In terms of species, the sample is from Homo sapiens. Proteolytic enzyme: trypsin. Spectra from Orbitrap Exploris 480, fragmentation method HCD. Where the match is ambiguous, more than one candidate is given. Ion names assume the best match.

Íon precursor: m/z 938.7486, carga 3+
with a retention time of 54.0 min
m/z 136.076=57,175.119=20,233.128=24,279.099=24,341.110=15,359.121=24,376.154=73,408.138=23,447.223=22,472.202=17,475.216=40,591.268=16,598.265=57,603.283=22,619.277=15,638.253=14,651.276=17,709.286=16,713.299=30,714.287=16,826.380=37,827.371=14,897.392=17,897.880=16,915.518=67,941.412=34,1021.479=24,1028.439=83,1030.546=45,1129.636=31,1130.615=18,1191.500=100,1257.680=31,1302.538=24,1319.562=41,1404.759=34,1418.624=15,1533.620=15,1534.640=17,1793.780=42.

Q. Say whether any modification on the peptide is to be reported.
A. No, nothing to report.

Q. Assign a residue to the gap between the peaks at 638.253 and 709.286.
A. Delta = 71.033; match: alanine (A) (residue mass 71.037).

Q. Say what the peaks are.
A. {"1191.500": "y9", "1028.439": "y8", "376.154": "internal PYD", "136.076": "Imm-Y", "598.265": "y4", "1793.780": "y14", "1319.562": "y10", "826.380": "y6", "941.412": "y7", "713.299": "y5", "279.099": "b2", "1021.479": "b9", "1302.538": "y10-NH3", "408.138": "b3", "603.283": "internal PYDVQ", "175.119": "y1", "897.392": "y14^2+", "651.276": "y10-H2O^2+", "709.286": "b6", "1418.624": "y11", "638.253": "b5"}

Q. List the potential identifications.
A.
* YDEMVAAQIPYDVQYSDIDYMER [very high]

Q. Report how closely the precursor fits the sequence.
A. The error is +1.4 ppm relative to the theoretical m/z of 938.7473.

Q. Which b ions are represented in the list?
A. b2, b3, b5, b6 and b9.

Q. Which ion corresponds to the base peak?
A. The ion y9 gives the peak at m/z 1191.500; it corresponds to the last 9 residues (YSDIDYMER), charge 1+.